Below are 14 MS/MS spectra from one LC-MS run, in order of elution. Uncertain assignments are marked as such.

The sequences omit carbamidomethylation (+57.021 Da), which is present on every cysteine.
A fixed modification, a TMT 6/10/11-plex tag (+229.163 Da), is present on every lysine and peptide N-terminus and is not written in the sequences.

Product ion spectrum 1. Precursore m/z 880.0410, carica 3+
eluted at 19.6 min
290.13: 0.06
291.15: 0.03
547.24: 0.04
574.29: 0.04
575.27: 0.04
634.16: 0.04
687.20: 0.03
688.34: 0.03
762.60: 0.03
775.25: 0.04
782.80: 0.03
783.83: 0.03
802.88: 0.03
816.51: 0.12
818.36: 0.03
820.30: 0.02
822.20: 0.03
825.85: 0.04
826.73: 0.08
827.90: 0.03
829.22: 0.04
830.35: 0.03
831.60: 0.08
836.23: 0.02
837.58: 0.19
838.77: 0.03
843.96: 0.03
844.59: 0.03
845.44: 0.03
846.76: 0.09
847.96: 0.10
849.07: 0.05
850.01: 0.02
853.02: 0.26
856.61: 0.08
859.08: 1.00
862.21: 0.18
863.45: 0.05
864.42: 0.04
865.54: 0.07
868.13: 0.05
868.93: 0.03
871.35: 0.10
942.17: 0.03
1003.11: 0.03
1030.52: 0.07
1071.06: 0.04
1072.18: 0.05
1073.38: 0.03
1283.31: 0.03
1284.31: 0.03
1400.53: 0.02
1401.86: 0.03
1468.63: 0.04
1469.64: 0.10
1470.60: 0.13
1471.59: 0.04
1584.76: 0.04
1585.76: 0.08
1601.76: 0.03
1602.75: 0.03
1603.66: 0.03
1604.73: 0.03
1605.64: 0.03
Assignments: 547.24 y7 | 634.16 y8 | 574.29 y12^2 | 1030.52 y20^2 | 829.22 b5 | 1003.11 b15^2
Likeliest peptide: SM[Oxidation]DSYLNQSYGM[Oxidation]DNHSGGGGGSR (strong, 90%)
Modifications: oxidation on M2 and oxidation on M12 | Formula: C102[13C]4H161N32[15N]O42S2 | Source protein: DBIRD complex subunit ZNF326 (ZNF326, Q5BKZ1) | Position in protein: 48-70 | Observed mass: 2637.101 Da | Order not shown by the fragments: S1-D3, S4-Y5, L6-G11, M12-H15, G17-R23

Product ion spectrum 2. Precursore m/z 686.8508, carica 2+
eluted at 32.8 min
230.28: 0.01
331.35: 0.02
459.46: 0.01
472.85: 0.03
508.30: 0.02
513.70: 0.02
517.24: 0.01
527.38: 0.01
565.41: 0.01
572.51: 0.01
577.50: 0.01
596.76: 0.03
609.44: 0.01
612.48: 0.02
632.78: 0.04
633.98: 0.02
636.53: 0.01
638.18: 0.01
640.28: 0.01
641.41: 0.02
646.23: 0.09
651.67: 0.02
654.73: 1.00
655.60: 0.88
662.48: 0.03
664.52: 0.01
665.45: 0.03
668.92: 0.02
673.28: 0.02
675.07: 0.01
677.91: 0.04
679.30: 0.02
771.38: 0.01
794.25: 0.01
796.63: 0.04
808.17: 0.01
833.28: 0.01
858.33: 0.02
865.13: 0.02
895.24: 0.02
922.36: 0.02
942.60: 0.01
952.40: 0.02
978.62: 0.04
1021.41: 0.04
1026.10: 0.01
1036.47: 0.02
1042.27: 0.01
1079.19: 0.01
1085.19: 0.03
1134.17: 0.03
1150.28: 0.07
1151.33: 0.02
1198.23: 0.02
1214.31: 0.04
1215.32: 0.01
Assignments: 508.30 y4 | 895.24 y8 | 331.35 b1 | 922.36 b7 | 677.91 p-H2O^2
Likeliest peptide: TM[Oxidation]VCAGGYIR (strong, 90%)
Modifications: oxidation on M2 | Formula: C55[13C]4H98N15[15N]O17S2 | Source protein: Chymotrypsin-like elastase family member 3A (CELA3A, P09093) | Position in protein: 201-210 | Observed mass: 1371.687 Da | Order not shown by the fragments: V3-G6, Y8-R10

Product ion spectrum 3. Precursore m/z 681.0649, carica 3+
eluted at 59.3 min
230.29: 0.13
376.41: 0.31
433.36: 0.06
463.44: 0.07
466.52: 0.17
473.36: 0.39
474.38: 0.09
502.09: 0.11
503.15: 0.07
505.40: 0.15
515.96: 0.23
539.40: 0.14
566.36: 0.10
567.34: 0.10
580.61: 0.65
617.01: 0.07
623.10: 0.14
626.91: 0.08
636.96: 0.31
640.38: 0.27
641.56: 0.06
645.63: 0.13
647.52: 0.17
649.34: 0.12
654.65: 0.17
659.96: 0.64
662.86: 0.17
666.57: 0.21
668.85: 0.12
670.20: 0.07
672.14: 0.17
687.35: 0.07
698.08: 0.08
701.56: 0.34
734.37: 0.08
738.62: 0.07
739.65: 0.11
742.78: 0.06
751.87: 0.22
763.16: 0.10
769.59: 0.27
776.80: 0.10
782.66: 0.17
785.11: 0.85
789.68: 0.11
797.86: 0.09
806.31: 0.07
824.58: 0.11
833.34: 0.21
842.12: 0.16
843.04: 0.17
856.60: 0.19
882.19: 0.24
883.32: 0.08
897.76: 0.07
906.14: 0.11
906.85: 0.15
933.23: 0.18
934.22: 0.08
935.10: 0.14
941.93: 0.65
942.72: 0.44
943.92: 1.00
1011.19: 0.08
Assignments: 376.41 y1 | 539.40 y2 | 640.38 y3 | 769.59 y4 | 785.11 y9^2 | 473.36 b2 | 466.52 b4^2 | 515.96 b5^2 | 580.61 b6^2 | 636.96 b7^2 | 701.56 b8^2 | 751.87 b9^2 | 824.58 b10-H2O^2 | 474.38 b2 M+1 | 641.56 y3 M+1
Likeliest peptide: QDTKVELETYK (very strong, 99%)
Modifications: only the fixed ones | Formula: C83[13C]12H156N17[15N]3O28 | Source protein: RUN and FYVE domain-containing protein 1 (RUFY1, Q96T51) | Position in protein: 380-390 | Observed mass: 2040.173 Da | Order not shown by the fragments: Q1-D2, T3-K4

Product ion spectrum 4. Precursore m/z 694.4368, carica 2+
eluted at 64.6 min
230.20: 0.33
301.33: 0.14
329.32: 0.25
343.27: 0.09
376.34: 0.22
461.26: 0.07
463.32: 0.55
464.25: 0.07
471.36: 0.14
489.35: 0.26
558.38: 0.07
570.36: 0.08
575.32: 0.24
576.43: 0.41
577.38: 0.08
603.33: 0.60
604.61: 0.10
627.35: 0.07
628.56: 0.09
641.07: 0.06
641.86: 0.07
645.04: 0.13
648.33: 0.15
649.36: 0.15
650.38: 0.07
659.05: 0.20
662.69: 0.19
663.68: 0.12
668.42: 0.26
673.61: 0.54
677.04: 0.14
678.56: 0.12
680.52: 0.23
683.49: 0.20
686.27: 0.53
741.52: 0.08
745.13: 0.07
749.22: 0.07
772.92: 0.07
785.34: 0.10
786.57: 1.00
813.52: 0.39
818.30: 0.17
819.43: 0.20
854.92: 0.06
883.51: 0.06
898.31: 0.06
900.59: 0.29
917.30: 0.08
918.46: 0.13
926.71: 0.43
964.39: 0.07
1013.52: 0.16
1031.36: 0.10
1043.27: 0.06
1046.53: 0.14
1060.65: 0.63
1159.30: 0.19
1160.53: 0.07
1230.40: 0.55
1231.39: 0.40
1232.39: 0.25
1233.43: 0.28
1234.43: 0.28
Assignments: 376.34 y1 | 648.33 y5 | 818.30 y7 | 343.27 b1 | 471.36 b2 | 570.36 b3 | 627.35 b4 | 900.59 y8-NH3 | 686.27 p-NH3^2
Likeliest peptide: IQVGLGASGK (moderate, 70%) or IQQSVLNK (very weak, 5%) or another sequence or form (very weak, 25%)
More than one peptide fits the precursor and some of the fragments.
Observed mass: 1386.859 Da

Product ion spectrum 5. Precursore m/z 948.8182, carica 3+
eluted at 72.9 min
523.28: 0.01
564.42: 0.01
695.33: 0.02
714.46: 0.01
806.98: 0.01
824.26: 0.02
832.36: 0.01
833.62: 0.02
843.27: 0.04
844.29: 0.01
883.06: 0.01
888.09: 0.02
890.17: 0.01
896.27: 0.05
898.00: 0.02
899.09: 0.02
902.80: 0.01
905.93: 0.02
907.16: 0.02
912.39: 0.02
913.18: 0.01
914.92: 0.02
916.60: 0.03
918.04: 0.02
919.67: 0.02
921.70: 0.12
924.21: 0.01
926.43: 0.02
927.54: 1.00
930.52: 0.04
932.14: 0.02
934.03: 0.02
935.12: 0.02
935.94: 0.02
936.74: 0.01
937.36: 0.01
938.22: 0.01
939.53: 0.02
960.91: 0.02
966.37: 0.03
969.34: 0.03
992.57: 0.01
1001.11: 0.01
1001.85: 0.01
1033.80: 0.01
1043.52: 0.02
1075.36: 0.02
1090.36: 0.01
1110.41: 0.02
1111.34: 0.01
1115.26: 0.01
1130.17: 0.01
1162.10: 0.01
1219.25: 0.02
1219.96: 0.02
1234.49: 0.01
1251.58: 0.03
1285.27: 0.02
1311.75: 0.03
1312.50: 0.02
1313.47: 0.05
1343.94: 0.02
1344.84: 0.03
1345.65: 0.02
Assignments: 695.33 y4 | 1251.58 y18^2 | 843.27 b5 | 844.29 b5 M+1
Likeliest peptide: INQEEQRPVQM[Oxidation]MYQEATFK (weak, 45%) or INQEEQRPVQMM[Oxidation]YQEATFK (weak, 45%)
The fragments leave the site open.
Source protein: Serpin B9 (SERPINB9, P50453) | Position in protein: 187-205 | Observed mass: 2843.433 Da

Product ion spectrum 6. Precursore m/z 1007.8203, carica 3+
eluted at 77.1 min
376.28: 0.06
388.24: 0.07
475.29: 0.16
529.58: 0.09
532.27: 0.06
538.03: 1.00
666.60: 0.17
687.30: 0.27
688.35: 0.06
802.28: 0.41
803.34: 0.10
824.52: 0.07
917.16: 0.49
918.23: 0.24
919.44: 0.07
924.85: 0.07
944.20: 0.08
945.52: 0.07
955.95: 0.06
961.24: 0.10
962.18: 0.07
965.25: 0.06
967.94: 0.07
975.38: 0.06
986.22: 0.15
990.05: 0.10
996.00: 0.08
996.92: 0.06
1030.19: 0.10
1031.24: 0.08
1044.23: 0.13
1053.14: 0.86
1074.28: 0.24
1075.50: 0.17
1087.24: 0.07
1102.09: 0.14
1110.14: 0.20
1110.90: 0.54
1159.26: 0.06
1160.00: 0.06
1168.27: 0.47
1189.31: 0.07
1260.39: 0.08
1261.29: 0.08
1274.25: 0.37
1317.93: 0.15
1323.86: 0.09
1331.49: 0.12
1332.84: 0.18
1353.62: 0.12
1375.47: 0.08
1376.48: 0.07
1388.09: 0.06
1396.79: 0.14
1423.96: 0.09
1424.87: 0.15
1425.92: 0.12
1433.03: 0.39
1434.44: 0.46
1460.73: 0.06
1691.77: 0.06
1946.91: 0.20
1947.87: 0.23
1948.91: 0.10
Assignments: 376.28 y1 | 532.27 y2 | 961.24 y6 | 1074.28 y7 | 538.03 y7^2 | 1260.39 y9 | 1331.49 y10 | 666.60 y10^2 | 1460.73 y11 | 924.85 y14^2 | 967.94 y15^2 | 1053.14 y17^2 | 1110.90 y18^2 | 1168.27 y19^2 | 1274.25 y21^2 | 1317.93 y22^2 | 1353.62 y23^2 | 388.24 b2 | 475.29 b3 | 687.30 b5 | 802.28 b6 | 1087.24 b9 | 1375.47 b12 | 1323.86 b23^2 | 1044.23 y17-H2O^2 | 965.25 b17-H2O^2 | 917.16 b16^2 or b7 | 803.34 b6 M+1 | 962.18 y6 M+1 | 1261.29 y9 M+1 | 1376.48 b12 M+1
Likeliest peptide: SASPDDDLGSSNWEAADLGNEERK (very strong, 99%)
Modifications: only the fixed ones | Formula: C120[13C]8H199N33[15N]2O49 | Source protein: Small acidic protein (SMAP, O00193) | Position in protein: 15-38 | Observed mass: 3020.439 Da | Order not shown by the fragments: P4-D5, L8-G9, S11-N12, A16-D17, G19-E22

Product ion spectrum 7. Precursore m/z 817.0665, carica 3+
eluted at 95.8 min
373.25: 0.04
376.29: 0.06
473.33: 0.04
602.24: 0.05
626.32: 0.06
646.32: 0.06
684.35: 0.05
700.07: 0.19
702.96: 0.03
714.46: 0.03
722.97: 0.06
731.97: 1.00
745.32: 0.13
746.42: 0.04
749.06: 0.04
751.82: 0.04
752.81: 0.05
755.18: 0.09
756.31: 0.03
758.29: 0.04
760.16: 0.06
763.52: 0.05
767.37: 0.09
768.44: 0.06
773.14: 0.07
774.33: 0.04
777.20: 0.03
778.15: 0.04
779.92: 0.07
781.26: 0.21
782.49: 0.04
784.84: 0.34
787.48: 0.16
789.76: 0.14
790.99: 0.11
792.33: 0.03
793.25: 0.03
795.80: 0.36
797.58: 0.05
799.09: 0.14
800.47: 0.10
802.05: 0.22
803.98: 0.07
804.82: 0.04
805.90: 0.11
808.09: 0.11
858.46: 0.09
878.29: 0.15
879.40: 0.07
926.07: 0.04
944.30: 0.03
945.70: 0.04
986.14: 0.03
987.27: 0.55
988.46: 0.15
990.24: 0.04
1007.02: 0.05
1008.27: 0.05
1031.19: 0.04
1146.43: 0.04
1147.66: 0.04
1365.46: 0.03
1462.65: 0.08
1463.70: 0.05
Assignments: 714.46 y6 | 1365.46 y11 | 1462.65 y12 | 731.97 y12^2 | 646.32 b3 | 745.32 b4 | 858.46 b5 | 987.27 b6 | 787.48 y13-H2O^2 | 746.42 b4 M+1 | 988.46 b6 M+1 | 1463.70 y12 M+1
Likeliest peptide: CQQVLEPPYDEM[Oxidation]FAAHLR (strong, 90%)
Modifications: oxidation on M12 | Formula: C105[13C]4H166N27[15N]O32S2 | Source protein: PCI domain-containing protein 2 (PCID2, Q5JVF3) | Position in protein: 50-67 | Observed mass: 2448.178 Da | Order not shown by the fragments: C1-Q3, P8-M12, F13-R18

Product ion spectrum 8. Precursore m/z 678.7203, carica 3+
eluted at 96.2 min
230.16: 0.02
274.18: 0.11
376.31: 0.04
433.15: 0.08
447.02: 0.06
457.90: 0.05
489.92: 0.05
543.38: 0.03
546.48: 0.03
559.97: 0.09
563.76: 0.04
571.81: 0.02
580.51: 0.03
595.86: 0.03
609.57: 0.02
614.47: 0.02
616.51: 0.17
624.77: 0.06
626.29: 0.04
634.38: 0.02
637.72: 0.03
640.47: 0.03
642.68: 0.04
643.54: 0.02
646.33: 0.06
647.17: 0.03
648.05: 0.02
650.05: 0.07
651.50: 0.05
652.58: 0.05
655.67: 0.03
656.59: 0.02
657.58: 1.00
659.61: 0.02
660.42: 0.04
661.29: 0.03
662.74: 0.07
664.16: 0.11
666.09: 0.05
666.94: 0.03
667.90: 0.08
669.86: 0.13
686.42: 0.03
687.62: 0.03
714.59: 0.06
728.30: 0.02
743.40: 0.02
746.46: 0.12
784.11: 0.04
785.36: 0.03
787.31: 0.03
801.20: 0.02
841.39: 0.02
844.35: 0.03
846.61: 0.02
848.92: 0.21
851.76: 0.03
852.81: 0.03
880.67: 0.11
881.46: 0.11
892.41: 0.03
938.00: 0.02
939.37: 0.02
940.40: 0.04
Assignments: 274.18 y2 | 543.38 y5 | 571.81 y10^2 | 559.97 b6^2 | 616.51 b7^2 | 746.46 b9^2 | 664.16 b8-H2O^2
Likeliest peptide: KTGFPEIIM[Oxidation]PGDVR (strong, 85%) or another sequence or form (very weak, 15%)
Modifications: oxidation on M9 | Formula: C86[13C]8H154N20[15N]2O25S | Source protein: Dedicator of cytokinesis protein 1 (DOCK1, Q14185) | Position in protein: 412-425 | Observed mass: 2033.139 Da | Order not shown by the fragments: K1-F4, P5-E6, I8-M9, P10-D12, V13-R14

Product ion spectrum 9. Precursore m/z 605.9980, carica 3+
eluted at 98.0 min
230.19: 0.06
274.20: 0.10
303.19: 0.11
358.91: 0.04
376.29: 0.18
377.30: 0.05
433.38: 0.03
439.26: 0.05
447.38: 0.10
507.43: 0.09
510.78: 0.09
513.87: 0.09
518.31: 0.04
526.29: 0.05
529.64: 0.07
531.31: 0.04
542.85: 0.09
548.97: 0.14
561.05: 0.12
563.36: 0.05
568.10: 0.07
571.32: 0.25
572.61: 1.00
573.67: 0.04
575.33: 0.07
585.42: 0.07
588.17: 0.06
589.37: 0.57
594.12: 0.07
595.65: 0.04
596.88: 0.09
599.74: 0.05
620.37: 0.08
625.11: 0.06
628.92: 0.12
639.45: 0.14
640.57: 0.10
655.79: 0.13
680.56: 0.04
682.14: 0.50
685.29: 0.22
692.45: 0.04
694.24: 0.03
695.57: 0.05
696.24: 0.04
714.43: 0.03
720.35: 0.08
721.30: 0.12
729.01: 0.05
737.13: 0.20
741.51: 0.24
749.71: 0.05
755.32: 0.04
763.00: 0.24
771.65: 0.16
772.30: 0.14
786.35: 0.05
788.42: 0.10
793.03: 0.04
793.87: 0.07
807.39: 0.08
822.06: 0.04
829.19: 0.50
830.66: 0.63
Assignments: 274.20 y2 | 526.29 y4 | 639.45 y5 | 786.35 y6 | 531.31 b3 | 788.42 b5 | 589.37 b8^2 | 714.43 b10^2 | 772.30 b11^2 | 763.00 b11-H2O^2
Likeliest peptide: LTSEQLEFIHDVR (strong, 90%)
Modifications: only the fixed ones | Formula: C78[13C]4H131N20[15N]O25 | Source protein: Transcription regulator protein BACH2 (BACH2, Q9BYV9) | Position in protein: 639-651 | Observed mass: 1814.972 Da | Order not shown by the fragments: L1-S3, E4-Q5, L6-E7, V12-R13

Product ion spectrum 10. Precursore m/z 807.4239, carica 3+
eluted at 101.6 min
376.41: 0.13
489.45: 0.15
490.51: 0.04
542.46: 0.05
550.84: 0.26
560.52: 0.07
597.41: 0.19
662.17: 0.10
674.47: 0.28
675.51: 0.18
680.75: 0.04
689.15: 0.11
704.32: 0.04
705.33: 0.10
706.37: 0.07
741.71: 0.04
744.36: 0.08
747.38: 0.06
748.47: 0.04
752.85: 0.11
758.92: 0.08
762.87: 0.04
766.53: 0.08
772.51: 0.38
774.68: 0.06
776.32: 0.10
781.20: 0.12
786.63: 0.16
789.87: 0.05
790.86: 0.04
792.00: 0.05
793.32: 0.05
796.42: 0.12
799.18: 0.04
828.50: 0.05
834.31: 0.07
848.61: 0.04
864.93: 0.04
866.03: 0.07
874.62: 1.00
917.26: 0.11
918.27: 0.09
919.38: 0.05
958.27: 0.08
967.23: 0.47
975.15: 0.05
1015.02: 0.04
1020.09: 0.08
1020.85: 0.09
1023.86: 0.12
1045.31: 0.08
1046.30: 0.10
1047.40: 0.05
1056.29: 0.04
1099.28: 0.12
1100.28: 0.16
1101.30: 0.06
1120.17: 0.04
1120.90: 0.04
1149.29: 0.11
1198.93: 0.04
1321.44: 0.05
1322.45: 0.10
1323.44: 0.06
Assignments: 376.41 y1 | 489.45 y2 | 560.52 y3 | 674.47 y4 | 752.85 y11^2 | 705.33 b4 | 542.46 y3-H2O | 864.93 b13-H2O^2 | 490.51 y2 M+1
Likeliest peptide: VCSEVLQM[Oxidation]EPDNVNALK (very strong, 99%)
Modifications: oxidation on M8 | Formula: C97[13C]8H176N24[15N]2O34S2 | Source protein: DnaJ homolog subfamily C member 3 (DNAJC3, Q13217) | Position in protein: 328-344 | Observed mass: 2419.250 Da | Order not shown by the fragments: V1-E4, V5-L6, Q7-V13

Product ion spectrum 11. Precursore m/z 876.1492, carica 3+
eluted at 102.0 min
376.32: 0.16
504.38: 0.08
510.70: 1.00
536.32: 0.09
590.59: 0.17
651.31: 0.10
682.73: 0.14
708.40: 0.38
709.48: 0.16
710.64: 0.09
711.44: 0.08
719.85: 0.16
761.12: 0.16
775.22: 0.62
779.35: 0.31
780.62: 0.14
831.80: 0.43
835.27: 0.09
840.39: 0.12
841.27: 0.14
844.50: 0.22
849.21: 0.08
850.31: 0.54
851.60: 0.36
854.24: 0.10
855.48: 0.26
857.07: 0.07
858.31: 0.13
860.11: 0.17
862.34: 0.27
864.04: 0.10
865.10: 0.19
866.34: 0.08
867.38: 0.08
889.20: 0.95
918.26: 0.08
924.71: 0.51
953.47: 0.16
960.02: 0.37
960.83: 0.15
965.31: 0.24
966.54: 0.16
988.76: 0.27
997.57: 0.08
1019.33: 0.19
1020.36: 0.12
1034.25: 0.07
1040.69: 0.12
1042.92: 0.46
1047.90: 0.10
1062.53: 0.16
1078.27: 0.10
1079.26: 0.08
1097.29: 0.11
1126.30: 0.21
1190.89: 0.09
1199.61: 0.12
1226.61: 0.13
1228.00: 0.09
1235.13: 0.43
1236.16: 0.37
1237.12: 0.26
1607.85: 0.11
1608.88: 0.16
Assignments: 376.32 y1 | 504.38 y2 | 651.31 y3 | 708.40 y4 | 779.35 y5 | 850.31 y6 | 965.31 y7 | 1078.27 y8 | 1607.85 y13 | 862.34 y14^2 | 1040.69 y15^2 | 1097.29 y16^2 | 1019.33 b5 | 510.70 b5^2 | 590.59 b6^2 | 775.22 b10^2 | 831.80 b11^2 | 889.20 b12^2 | 924.71 b13^2 | 960.02 b14^2 | 988.76 b15^2 | 1062.53 b16^2 | 1126.30 b17^2 | 709.48 y4 M+1 | 1020.36 b5 M+1 | 1079.26 y8 M+1
Likeliest peptide: GFIKDCPSGQLDAAGFQK (very strong, 99%)
Modifications: only the fixed ones | Formula: C109[13C]12H191N26[15N]3O33S | Source protein: Neuronal calcium sensor 1 (NCS1, P62166) | Position in protein: 33-50 | Observed mass: 2625.426 Da | Order not shown by the fragments: G1-F2, P7-Q10

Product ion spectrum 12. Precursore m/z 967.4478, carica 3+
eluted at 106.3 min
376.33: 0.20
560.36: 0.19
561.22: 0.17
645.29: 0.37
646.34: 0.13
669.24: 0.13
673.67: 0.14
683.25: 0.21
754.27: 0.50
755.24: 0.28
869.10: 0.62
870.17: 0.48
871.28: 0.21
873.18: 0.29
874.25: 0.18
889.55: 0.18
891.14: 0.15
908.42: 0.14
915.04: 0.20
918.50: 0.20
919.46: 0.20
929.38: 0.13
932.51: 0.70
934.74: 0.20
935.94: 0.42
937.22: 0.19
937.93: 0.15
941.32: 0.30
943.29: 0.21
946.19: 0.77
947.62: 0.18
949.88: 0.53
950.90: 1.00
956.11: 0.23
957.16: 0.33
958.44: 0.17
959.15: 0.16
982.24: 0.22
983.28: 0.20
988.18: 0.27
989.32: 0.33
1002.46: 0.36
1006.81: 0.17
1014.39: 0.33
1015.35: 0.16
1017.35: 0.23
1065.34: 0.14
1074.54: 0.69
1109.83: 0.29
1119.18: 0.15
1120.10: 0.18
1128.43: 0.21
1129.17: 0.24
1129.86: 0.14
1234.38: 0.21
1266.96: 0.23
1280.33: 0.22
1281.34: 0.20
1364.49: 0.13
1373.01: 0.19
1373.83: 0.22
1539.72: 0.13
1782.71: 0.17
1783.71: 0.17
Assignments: 683.25 y3 | 754.27 y4 | 869.10 y5 | 982.24 y6 | 560.36 y7^2 | 1234.38 y8 | 957.16 y13^2 | 1014.39 y14^2 | 1128.43 y16^2 | 645.29 b4 | 873.18 b6 | 988.18 b7 | 1280.33 b9 | 891.14 b13^2 | 1109.83 b17^2 | 950.90 b14-H2O^2 | 1119.18 y7 or y16-H2O^2 | 646.34 b4 M+1 | 755.24 y4 M+1 | 874.25 b6 M+1 | 1281.34 b9 M+1
Likeliest peptide: NSVDLDDYEEEQDHLDACFK (very strong, 99%)
Modifications: only the fixed ones | Formula: C118[13C]8H188N28[15N]2O46S | Source protein: Lysine-specific demethylase PHF2 (PHF2, O75151) | Position in protein: 852-871 | Observed mass: 2899.322 Da | Order not shown by the fragments: N1-D4, L5-D6, Y8-E9, E10-Q12, C18-K20

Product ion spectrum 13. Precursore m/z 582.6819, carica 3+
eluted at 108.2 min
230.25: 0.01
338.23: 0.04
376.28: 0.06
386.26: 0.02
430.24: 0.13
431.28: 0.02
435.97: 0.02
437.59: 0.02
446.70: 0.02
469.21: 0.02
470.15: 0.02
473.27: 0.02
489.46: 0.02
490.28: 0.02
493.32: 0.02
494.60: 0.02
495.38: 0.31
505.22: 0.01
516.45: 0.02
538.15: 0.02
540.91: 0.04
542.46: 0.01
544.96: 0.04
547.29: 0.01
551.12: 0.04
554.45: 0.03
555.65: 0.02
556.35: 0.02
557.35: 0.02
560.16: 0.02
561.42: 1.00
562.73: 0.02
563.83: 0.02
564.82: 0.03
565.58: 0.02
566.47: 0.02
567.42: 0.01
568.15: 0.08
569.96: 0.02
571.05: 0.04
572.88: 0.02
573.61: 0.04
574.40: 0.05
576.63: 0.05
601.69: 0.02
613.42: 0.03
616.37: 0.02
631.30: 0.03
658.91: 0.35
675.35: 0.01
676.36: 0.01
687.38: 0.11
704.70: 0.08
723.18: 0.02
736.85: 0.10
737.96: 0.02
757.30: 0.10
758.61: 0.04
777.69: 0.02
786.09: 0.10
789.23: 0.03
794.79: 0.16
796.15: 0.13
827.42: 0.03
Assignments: 430.24 y4 | 757.30 y7 | 495.38 b4^2 | 658.91 b7^2 | 687.38 b8^2 | 736.85 b9^2 | 786.09 b10^2 | 431.28 y4 M+1
Likeliest peptide: TKWDVLDGVVR (very strong, 98%)
Modifications: only the fixed ones | Formula: C74[13C]8H134N18[15N]2O21 | Source protein: Neuron navigator 2 (NAV2, Q8IVL1) | Position in protein: 2049-2059 | Observed mass: 1745.024 Da | Order not shown by the fragments: T1-D4, V5-D7

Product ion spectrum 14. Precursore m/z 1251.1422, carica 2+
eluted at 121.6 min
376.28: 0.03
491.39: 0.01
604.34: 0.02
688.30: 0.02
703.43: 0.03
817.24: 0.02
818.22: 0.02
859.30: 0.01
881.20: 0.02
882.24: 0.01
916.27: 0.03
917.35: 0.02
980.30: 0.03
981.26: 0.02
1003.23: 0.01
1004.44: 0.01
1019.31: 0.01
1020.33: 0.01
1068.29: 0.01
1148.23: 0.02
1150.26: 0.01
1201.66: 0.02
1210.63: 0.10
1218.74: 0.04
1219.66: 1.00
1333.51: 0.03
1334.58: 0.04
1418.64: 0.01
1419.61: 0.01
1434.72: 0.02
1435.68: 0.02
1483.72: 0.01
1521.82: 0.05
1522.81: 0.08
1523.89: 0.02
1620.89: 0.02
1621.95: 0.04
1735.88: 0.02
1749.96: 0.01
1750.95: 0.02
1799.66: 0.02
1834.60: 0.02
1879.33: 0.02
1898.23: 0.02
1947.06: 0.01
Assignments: 376.28 y1 | 604.34 y3 | 703.43 y4 | 1333.51 y10 | 1521.82 y12 | 980.30 b6
Likeliest peptide: M[Oxidation]FVEEVSTGQECGVVLDK (strong, 90%)
Modifications: oxidation on M1 | Formula: C102[13C]8H179N23[15N]2O36S2 | Source protein: Alanine--tRNA ligase, cytoplasmic (AARS1, P49588) | Position in protein: 514-531 | Observed mass: 2500.270 Da | Order not shown by the fragments: M1-V6, S7-T8, G9-V14, L16-D17

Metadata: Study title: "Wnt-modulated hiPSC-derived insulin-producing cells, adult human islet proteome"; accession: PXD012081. The sample was obtained from Homo sapiens. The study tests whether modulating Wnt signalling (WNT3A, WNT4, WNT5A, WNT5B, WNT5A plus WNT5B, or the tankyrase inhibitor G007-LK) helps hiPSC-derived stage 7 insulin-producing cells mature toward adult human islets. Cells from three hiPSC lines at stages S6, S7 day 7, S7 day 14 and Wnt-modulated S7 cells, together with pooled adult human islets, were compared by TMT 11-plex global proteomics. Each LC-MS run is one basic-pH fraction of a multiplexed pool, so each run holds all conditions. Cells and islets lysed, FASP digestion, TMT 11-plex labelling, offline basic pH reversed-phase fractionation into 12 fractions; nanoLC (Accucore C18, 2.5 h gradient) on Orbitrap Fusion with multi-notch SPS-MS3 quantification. Experimental condition: run type: fraction series; material: hiPSC-derived pancreatic endocrine cells and adult pancreatic islets (mixed in TMT pool); extract: basic pH reversed-phase peptide fraction. Digestion protease: trypsin. Mass spectrometer: Orbitrap Fusion. Fragmentation method: CID. The fragment scans are low resolution (about ±0.5 m/z).